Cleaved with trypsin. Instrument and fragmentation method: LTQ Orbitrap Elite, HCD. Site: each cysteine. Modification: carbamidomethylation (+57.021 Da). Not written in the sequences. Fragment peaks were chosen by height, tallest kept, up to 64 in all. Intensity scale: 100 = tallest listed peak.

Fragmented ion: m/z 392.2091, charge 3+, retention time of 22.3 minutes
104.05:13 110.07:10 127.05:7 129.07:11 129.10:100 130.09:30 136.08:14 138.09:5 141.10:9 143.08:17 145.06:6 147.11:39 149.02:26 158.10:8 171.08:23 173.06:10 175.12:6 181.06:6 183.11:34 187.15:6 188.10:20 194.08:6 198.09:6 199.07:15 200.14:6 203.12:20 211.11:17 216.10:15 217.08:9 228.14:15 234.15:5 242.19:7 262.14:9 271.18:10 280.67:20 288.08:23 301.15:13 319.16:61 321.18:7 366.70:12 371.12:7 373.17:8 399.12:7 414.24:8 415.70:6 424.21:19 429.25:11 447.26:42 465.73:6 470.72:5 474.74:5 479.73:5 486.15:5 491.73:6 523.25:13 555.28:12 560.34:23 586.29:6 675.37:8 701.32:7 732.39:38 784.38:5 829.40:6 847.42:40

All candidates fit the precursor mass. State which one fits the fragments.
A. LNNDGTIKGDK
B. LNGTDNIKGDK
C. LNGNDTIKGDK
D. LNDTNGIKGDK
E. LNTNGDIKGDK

E, namely LNTNGDIKGDK. Matched ions (b and y): 7 for A, 7 for B, 7 for C, 7 for D and 10 for E.

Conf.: confident
Peak labels: 129.10 y1-H2O; 130.09 y1-NH3; 147.11 y1; 200.14 a2; 211.11 b2-NH3; 228.14 b2; 262.14 y2; 280.67 y5(2+); 301.15 y3-H2O; 319.16 y3; 366.70 y7(2+); 414.24 internal GDIK; 429.25 y4-H2O; 447.26 y4; 465.73 y9-NH3(2+); 560.34 y5; 675.37 y6; 732.39 y7; 829.40 y8-NH3